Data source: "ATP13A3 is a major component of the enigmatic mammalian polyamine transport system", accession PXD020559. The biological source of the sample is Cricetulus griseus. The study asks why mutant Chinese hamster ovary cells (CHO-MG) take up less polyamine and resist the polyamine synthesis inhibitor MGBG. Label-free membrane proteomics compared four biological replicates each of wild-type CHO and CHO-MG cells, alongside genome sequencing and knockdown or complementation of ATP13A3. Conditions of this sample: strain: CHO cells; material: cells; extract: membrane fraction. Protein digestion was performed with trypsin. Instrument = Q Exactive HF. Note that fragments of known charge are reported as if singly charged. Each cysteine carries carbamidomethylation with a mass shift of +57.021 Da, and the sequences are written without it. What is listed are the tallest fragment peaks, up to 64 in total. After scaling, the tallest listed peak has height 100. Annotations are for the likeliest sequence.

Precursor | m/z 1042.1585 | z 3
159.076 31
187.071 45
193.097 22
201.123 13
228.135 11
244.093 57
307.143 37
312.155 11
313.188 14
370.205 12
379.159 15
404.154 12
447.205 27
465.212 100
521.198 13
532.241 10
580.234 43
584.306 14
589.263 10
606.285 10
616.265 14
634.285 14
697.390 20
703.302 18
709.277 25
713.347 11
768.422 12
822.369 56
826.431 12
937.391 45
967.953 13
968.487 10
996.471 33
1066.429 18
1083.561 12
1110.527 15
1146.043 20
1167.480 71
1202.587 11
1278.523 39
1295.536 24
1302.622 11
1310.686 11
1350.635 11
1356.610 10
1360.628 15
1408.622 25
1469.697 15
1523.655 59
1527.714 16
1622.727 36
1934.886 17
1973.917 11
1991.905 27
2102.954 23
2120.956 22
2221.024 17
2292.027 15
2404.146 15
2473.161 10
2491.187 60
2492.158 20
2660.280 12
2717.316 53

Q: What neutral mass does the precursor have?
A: Neutral mass: 3123.454 Da; formula: (m/z − 1.00728) × 3.

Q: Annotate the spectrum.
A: 307.14: y2+ +CK, 465.21: y4+ +GT, 580.23: y5+ +D, 709.28: y6+ +E, 822.37: y7+ +L, 937.39: y8+ +D, 1066.43: y9+ +E, 1167.48: y10+ +T, 1295.54: y11+ +Q, 1408.62: y12+ +I, 1523.66: y13+ +D, 1622.73: y14+ +V, 1934.89: y17+ +PSK, 967.95: y17++, 1991.91: y18+ +G, 996.47: y18++, 2120.96: y19+ +E, 1110.53: y20++ +V, 1146.04: y21++ +A, 2404.15: y22+ +L, 1202.59: y22++, 2491.19: y23+ +S, 1302.62: y24++ +I, 1469.70: y28++, 187.07: b2+ +DA, 244.09: b3+ +G, 521.20: b6+ +YGG, 634.29: b7+ +I, 2660.28: b26+, 2717.32: b27+ +G, 447.21: y4-H2O+, 1278.52: y11-NH3+, 1973.92: y18-H2O+, 2102.95: y19-H2O+, 2473.16: y23-H2O+, 616.27: b7-H2O+, 703.30: b8-H2O+, 1350.64: b27-NH3++, 159.08: a2+, 606.29: a7+, 201.12: int(IS), 228.14: int(GGI), 313.19: int(PSK), 370.21: int(GPSK)

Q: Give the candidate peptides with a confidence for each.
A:
1) DAGYGGISLAVEGPSKVDIQTEDLEDGTCK	0.99

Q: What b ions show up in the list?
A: b2, b3, b6, b7, b26 and b27.

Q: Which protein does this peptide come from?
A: Filamin, beta (Flnb, G3HFM4), residues 2029 to 2058; the same sequence is also encoded elsewhere (other genes: 1).